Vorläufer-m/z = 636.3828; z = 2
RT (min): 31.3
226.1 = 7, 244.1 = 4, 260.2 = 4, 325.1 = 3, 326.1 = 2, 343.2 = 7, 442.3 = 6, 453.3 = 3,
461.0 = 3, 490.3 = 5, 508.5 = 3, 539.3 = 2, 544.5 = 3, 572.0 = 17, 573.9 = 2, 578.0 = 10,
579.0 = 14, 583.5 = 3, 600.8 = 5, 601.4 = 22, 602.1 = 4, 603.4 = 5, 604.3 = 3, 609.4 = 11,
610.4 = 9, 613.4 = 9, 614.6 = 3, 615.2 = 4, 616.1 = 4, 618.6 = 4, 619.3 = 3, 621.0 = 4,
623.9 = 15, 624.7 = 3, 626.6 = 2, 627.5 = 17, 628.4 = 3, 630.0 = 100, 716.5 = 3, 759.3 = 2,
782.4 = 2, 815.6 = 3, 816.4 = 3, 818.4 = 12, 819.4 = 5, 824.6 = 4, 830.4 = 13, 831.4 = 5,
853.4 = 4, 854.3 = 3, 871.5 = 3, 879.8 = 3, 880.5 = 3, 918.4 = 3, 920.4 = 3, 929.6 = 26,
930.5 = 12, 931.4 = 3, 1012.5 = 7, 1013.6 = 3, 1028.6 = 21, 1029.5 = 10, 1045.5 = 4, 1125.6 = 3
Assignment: DKVVNILTELK - 0.99
Mods: none; Calculated mass: 1270.7497 Da; Precursor mass error: +1.1 ppm; Backbone bonds with an ion: 9 of 10; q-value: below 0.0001; Order not fixed by the main ion series: T8-E9
Marked peaks:
226.1 = 7 = b2-H2O+, 244.1 = 4 = b2+, 260.2 = 4 = y2+, 325.1 = 3 = unassigned, 326.1 = 2 = unassigned, 343.2 = 7 = b3+, 442.3 = 6 = b4+, 453.3 = 3 = unassigned,
461.0 = 3 = unassigned, 490.3 = 5 = y4+, 508.5 = 3 = unassigned, 539.3 = 2 = b5-NH3+, 544.5 = 3 = unassigned, 572.0 = 17 = unassigned, 573.9 = 2 = unassigned, 578.0 = 10 = unassigned,
579.0 = 14 = y10++, 583.5 = 3 = unassigned, 600.8 = 5 = unassigned, 601.4 = 22 = unassigned, 602.1 = 4 = unassigned, 603.4 = 5 = y5+, 604.3 = 3 = unassigned, 609.4 = 11 = unassigned,
610.4 = 9 = unassigned, 613.4 = 9 = unassigned, 614.6 = 3 = unassigned, 615.2 = 4 = unassigned, 616.1 = 4 = unassigned, 618.6 = 4 = unassigned, 619.3 = 3 = unassigned, 621.0 = 4 = unassigned,
623.9 = 15 = unassigned, 624.7 = 3 = unassigned, 626.6 = 2 = unassigned, 627.5 = 17 = precursor-H2O++, 628.4 = 3 = unassigned, 630.0 = 100 = unassigned, 716.5 = 3 = y6+, 759.3 = 2 = unassigned,
782.4 = 2 = b7+, 815.6 = 3 = unassigned, 816.4 = 3 = unassigned, 818.4 = 12 = unassigned, 819.4 = 5 = unassigned, 824.6 = 4 = unassigned, 830.4 = 13 = y7+, 831.4 = 5 = y7+ iso1,
853.4 = 4 = unassigned, 854.3 = 3 = unassigned, 871.5 = 3 = unassigned, 879.8 = 3 = unassigned, 880.5 = 3 = unassigned, 918.4 = 3 = unassigned, 920.4 = 3 = unassigned, 929.6 = 26 = y8+,
930.5 = 12 = y8+ iso1, 931.4 = 3 = unassigned, 1012.5 = 7 = b9+, 1013.6 = 3 = b9+ iso1, 1028.6 = 21 = y9+, 1029.5 = 10 = y9+ iso1, 1045.5 = 4 = unassigned, 1125.6 = 3 = b10+

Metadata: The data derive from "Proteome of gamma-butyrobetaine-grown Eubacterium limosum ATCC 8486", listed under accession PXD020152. The sample was taken from Eubacterium limosum. Cells lysed (RIPA, urea/thiourea), TCA precipitated, reduced, alkylated, trypsin digested; online 2D LC (high-pH C18 in 8 fractions, then low-pH C18) on Orbitrap Fusion, data-dependent MS/MS. Experimental condition: strain: ATCC 8486; genome: CP019962.1; material: cells; treatment: gamma-butyrobetaine as growth substrate; dose: 50 mM; medium: defined anaerobic low salt medium. Proteins were subjected to digestion with trypsin. The measurements were made on Orbitrap Fusion. Fragments were measured at unit resolution, so match them within 0.5 m/z.